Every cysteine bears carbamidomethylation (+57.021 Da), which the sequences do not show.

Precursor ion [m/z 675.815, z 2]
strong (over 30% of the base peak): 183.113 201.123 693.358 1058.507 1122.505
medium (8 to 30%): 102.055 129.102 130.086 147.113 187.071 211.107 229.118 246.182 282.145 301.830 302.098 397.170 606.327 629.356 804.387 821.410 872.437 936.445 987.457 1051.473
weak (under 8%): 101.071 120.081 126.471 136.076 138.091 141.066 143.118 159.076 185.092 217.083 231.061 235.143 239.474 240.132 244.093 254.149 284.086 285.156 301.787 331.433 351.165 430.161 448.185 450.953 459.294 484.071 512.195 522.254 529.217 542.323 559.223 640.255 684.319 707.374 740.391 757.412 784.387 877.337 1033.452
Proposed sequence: EVADDQSM[Oxidation]NVVK
Reliability: 99%
Next best: n/a
Monoisotopic mass: 1349.6133 Da
Matched intensity: 76%
Protein match: Peptidyl-prolyl cis-trans isomerase (SMACR_01404, A0A8S8ZUD7)
Protein positions: 186-197
Residues whose order the peaks leave open: E1-V2, N9-V10
Marked peaks:
| m/z | ion |
|---|---|
| 101.071 | imm Q |
| 102.055 | a1 |
| 129.102 | y1-H2O |
| 130.086 | y1-NH3 |
| 147.113 | y1 |
| 159.076 | internal-AD-CO |
| 187.071 | internal-AD |
| 201.123 | a2 |
| 211.107 | b2-H2O |
| 229.118 | b2 |
| 231.061 | internal-DD |
| 244.093 | internal-DQ |
| 246.182 | y2 |
| 282.145 | b3-H2O |
| 302.098 | internal-ADD |
| 397.170 | b4-H2O |
| 448.185 | internal-SM[Oxidation]NV |
| 459.294 | y4 |
| 512.195 | b5-H2O |
| 606.327 | y5 |
| 629.356 | y6-CH4SO |
| 640.255 | b6-H2O |
| 693.358 | y6 |
| 804.387 | y7-NH3 |
| 821.410 | y7 |
| 936.445 | y8 |
| 1033.452 | y9-H2O |
| 1051.473 | y9 |
| 1058.507 | y10-CH4SO |
| 1122.505 | y10 |

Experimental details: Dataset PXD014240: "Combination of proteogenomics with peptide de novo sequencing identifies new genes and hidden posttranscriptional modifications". The sample comes from Sordaria macrospora. Proteins were proteolysed with trypsin.